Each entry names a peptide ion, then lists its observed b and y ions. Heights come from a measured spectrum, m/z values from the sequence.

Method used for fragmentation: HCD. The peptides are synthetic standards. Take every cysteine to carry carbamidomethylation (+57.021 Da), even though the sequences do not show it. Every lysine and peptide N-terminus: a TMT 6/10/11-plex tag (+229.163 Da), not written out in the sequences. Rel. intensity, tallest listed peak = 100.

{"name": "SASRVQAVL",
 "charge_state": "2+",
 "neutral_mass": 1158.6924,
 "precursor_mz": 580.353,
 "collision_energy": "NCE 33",
 "productMz": [132.102, 231.170, 316.190, 317.202, 365.724, 388.239, 422.256, 429.753, 430.266, 465.272, 475.271, 514.806, 631.372, 685.436, 730.441, 772.468, 843.505, 858.500, 929.537, 1028.605],
 "intensity": [6, 15, 20, 11, 11, 6, 2, 16, 8, 41, 4, 100, 3, 3, 1, 3, 7, 2, 3, 1],
 "assignment": ["y1", "y2", "b4++", "b1", "b5++", "b2", "y8++", "b6++", "y4", "b7++", "b3", "b8++", "b4", "y6", "b5", "y7", "y8", "b6", "b7", "b8"]}

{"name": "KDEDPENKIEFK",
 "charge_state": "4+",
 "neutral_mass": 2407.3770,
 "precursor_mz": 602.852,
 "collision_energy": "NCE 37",
 "productMz": [294.218, 351.731, 376.276, 416.252, 473.766, 523.344, 548.645, 561.868, 586.340, 586.814, 618.889, 629.354, 643.835, 652.387, 678.377, 683.411, 702.455, 731.937, 765.471, 853.972, 946.525],
 "intensity": [2, 22, 6, 6, 100, 8, 4, 2, 3, 3, 6, 4, 2, 10, 1, 1, 1, 48, 5, 2, 7],
 "assignment": ["b1++", "b2++", "y1", "b3++", "b4++", "y2", "b8+++", "y5++", "b9+++", "b6++", "y6++", "b10+++", "b7++", "y3", "b11+++", "y7++", "b2", "y8++", "y4", "y10++", "b4"]}

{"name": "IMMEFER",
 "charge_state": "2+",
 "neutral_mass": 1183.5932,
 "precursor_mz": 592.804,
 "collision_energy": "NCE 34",
 "productMz": [175.119, 304.162, 343.254, 451.230, 474.295, 580.273, 605.335, 711.313, 734.378, 842.354, 881.446, 1010.489],
 "intensity": [100, 4, 38, 40, 24, 7, 32, 12, 86, 42, 35, 39],
 "assignment": ["y1", "y2", "b1", "y3", "b2", "y4", "b3", "y5", "b4", "y6", "b5", "b6"]}